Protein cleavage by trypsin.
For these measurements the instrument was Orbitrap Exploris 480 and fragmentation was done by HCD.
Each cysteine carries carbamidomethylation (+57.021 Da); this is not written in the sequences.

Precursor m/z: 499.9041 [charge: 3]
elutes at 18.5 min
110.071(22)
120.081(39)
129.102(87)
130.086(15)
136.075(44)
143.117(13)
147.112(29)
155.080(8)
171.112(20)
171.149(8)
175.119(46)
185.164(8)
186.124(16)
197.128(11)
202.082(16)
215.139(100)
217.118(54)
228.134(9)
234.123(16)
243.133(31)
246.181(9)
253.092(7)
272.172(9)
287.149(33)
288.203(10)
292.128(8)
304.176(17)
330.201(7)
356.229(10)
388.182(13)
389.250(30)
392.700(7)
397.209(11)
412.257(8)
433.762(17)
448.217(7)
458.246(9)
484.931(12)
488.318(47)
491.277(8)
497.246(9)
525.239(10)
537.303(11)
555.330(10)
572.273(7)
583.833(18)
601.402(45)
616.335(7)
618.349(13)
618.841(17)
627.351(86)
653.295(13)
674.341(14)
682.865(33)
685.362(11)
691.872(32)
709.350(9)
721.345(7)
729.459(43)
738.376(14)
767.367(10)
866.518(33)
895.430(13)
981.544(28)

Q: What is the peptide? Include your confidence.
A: FRPGTDDGDYQVK - 0.99

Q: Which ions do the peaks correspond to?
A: 147.112 y1 | 246.181 y2 | 537.303 y4 | 709.350 y6 | 304.176 b2 | 458.246 b4 | 129.102 y1-H2O | 130.086 y1-NH3 | 356.229 y3-H2O | 287.149 b2-NH3 | 120.081 imm. F | 136.075 imm. Y